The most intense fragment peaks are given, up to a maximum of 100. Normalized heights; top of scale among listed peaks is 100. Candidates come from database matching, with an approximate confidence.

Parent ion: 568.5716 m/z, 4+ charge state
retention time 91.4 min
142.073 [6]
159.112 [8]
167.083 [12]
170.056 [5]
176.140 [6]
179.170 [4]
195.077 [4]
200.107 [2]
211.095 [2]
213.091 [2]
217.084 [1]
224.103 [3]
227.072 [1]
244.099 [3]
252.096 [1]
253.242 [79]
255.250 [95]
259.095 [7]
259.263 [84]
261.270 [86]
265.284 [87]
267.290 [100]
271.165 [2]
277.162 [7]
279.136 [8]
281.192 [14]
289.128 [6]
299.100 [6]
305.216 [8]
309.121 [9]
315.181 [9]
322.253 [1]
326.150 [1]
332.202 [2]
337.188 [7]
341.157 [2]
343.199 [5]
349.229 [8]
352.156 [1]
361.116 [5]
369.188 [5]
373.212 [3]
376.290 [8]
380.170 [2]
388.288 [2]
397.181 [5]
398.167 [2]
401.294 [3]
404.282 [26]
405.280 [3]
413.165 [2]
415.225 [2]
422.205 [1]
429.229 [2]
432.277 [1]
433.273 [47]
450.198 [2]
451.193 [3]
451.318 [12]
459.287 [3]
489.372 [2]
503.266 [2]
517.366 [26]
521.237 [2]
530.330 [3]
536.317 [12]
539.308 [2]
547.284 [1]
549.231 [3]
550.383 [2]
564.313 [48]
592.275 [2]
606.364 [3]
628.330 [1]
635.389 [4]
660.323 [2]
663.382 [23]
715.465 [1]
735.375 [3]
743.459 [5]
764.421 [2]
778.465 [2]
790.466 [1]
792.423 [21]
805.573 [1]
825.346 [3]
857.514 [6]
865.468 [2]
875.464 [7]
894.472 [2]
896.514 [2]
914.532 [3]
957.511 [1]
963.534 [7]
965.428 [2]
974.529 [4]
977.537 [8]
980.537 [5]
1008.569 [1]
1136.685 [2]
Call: (tmtpro)-VIPENGPAAQDPNNVK(tmtpro)
Conf.: 90%
Modified residues: a TMTpro tag on the N-terminus and a TMTpro tag on K16
Bond coverage: 8 of 15
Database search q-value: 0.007
Measured neutral mass: 2270.257 Da
Stretches of unproven order: P3-E4, P7-P12
Ion assignments:
305.216  cleaved tag
376.290  a1
404.282  b1
451.318  y1
489.372  a2
517.366  b2
550.383  y2
564.313  p-NH3⁴⁺
715.465  a4
743.459  b4
778.465  y4
857.514  b5
896.514  b6-H2O
914.532  b6

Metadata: Source organism: Cricetulus griseus. Digest: trypsin. The mass spectrometer used for acquisition was timsTOF Pro.